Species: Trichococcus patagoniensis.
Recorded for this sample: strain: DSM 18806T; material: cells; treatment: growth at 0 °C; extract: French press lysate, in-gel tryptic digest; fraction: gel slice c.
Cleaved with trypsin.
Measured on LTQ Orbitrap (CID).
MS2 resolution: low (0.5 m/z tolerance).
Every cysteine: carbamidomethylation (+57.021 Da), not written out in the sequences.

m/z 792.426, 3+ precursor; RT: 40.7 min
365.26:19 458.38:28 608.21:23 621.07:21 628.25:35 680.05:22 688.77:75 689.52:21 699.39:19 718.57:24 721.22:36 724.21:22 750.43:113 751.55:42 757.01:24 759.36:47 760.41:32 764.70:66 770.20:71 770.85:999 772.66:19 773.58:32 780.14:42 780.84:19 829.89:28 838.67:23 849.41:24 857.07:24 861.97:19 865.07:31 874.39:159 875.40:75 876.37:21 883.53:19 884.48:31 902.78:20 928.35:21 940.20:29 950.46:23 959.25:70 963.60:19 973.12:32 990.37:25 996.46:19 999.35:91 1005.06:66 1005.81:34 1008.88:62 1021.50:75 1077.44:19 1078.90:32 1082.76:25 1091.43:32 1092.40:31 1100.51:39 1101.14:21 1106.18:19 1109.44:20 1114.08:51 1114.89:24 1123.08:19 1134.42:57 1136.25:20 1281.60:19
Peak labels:
458.38  y4
874.39  b16++
928.35  b8
999.35  y19++ or b9
1101.14  b21++
Matches:
1. IHQFSIMAAPTTSQYAGIVALR [0.99]
Molecular formula: C107H171N29O30S
Intensity explained: 10%
Bond coverage: 4 of 21
Protein: Aminotransferase (C8U37_103100, A0A2T5IPG3)
Position in protein: 259-280
Organism: Trichococcus patagoniensis
Residues the ladder does not order: I1-A8, A9-A16, G17-I18, V19-L21